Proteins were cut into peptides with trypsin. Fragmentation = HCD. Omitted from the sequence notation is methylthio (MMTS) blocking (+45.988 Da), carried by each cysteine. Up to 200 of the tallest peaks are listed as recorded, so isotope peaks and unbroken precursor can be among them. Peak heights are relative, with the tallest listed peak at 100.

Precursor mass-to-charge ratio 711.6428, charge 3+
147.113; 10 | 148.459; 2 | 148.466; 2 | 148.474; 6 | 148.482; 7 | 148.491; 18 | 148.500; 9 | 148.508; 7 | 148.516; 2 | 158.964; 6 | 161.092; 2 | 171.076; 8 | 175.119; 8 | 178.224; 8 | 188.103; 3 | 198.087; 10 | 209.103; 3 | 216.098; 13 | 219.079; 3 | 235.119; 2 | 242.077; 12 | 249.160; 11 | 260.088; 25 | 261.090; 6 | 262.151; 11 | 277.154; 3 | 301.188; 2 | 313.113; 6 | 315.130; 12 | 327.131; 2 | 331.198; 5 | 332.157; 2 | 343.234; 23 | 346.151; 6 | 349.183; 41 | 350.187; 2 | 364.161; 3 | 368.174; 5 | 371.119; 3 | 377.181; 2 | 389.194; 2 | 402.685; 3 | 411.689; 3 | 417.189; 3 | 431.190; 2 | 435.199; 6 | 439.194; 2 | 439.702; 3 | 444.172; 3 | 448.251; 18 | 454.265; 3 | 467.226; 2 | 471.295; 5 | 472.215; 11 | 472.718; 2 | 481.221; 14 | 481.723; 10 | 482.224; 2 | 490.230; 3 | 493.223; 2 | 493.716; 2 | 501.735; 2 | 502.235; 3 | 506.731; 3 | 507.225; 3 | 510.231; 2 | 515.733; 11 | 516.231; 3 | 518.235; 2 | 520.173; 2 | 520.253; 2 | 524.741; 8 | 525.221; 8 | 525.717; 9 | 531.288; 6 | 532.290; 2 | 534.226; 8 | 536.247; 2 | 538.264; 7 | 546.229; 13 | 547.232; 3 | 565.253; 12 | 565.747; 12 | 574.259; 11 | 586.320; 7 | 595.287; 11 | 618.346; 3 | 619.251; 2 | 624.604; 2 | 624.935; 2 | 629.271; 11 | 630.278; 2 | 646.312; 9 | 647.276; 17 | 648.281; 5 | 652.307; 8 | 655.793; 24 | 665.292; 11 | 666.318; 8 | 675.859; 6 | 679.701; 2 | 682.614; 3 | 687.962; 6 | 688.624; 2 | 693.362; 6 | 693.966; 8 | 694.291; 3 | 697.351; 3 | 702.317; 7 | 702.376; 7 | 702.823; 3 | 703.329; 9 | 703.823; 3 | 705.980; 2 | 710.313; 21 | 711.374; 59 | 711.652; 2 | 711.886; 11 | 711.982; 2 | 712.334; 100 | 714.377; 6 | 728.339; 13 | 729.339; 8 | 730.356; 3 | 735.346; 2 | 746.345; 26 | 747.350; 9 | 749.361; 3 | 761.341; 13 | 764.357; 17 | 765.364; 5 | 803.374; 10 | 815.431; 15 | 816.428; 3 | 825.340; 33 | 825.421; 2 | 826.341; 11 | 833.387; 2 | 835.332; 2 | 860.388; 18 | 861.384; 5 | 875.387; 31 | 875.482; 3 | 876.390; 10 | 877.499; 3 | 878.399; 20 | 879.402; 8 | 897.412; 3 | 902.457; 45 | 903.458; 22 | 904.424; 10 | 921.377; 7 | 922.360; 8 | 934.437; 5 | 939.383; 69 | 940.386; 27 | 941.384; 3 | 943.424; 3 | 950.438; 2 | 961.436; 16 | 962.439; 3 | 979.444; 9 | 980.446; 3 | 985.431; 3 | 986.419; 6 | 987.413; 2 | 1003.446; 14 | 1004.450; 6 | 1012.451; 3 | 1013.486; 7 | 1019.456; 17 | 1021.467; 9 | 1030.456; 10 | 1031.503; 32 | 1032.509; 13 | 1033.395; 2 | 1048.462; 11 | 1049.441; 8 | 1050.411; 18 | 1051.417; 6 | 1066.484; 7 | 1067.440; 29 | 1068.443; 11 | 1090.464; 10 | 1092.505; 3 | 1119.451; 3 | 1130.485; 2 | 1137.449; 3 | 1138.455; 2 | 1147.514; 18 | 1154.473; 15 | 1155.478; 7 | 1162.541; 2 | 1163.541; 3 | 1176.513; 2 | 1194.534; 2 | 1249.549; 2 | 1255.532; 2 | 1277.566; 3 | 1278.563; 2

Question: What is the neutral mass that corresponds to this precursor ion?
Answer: 2131.907 Da, obtained as 3 × (m/z − 1.00728).

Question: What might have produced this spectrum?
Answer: EPHAETVNTSQNDDM[Oxidation]VSSR
P(correct): 99%

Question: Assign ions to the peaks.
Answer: 939.383 y8, 349.183 y3, 825.340 y7, 875.387 y8-CH4SO, 1067.440 y9, 940.386 y8 13C, 746.345 b7-H2O, 878.399 b8, 860.388 b8-H2O, 1050.411 y9-NH3, 448.251 y4, 764.357 b7, 647.276 b6-H2O, 961.436 b9-H2O, 1154.473 y10, 481.221 b9-H2O++, 1003.446 y9-CH4SO, 216.098 int NT, 761.341 y7-CH4SO, 546.229 b5-H2O, 665.292 b6, 595.287 y5, 1068.443 y9 13C, 262.151 y2, 826.341 y7 13C, 1048.462 b10-H2O, 876.390 y8-CH4SO 13C, 198.087 int NT-H2O, 481.723 b9-H2O++ 13C, 979.444 b9, 646.312 y6-CH4SO, 747.350 b7-H2O 13C, 524.741 b10-H2O++, 922.360 y8-NH3, 879.402 b8 13C, 175.119 y1, 534.226 y9++, 1066.484 b10, 921.377 y8-H2O, 1155.478 y10 13C, 1004.450 y9-CH4SO 13C, 1051.417 y9-NH3 13C, 435.199 b4, 531.288 y5-CH4SO, 346.151 b3-H2O, 861.384 b8-H2O 13C, 648.281 b6-H2O 13C, 765.364 b7 13C, 962.439 b9-H2O 13C, 439.702 b8++, 490.230 b9++, 364.161 b3, 547.232 b5-H2O 13C, 1137.449 y10-NH3, 941.384 y8 13C2, 209.103 int HA, 980.446 b9 13C, 417.189 b4-H2O, 188.103 int NT-CO, 536.247 int PHAET, 1255.532 y11, 1138.455 y10-NH3 13C, 431.190 b8-NH3++, 482.224 b9-H2O++ 13C2, 532.290 y5-CH4SO 13C, 332.157 y3-NH3, 350.187 y3 13C, 439.194 int HAET, 1194.534 b11, 235.119 int PH
Likely co-fragmented peptide: GSDMESTQDQPVK, 2+, precursor 711.32. Ions: 147.113 y1, 260.088 b3, 343.234 y3, 471.295 y4, 520.173 b5, 586.320 y5, 714.377 y6, 815.431 y7, 902.457 y8, 1031.503 y9, 1162.541 y10, 1277.566 y11